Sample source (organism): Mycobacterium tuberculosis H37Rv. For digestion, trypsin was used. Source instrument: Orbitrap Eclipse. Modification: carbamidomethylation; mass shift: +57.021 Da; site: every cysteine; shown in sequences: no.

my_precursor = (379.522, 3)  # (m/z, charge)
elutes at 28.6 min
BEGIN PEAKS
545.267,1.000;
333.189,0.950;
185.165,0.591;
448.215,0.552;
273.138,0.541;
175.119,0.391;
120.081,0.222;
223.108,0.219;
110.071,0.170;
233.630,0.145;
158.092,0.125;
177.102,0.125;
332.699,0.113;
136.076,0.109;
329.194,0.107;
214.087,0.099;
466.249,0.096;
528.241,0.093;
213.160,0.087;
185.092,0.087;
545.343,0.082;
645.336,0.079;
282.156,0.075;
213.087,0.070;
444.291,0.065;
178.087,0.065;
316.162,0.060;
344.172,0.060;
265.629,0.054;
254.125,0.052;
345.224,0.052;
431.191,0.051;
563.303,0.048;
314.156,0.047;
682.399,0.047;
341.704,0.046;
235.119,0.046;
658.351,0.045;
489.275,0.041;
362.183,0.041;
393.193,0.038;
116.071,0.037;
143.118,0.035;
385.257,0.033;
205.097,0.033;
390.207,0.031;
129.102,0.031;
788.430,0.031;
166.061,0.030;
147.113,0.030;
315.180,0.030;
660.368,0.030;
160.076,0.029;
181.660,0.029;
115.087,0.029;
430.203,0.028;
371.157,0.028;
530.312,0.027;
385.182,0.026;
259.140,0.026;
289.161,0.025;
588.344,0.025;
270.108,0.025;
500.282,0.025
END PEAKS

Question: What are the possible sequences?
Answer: SYGM[Oxidation]HTVVAR, probability 99%

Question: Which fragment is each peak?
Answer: 110.071 Imm-H, 136.076 Imm-Y, 158.092 y1-17, 175.119 y1, 223.108 a2, 332.699 y6-18^2, 333.189 y6-17^2, 341.704 y6^2, 345.224 y3, 444.291 y4, 545.343 y5, 682.399 y6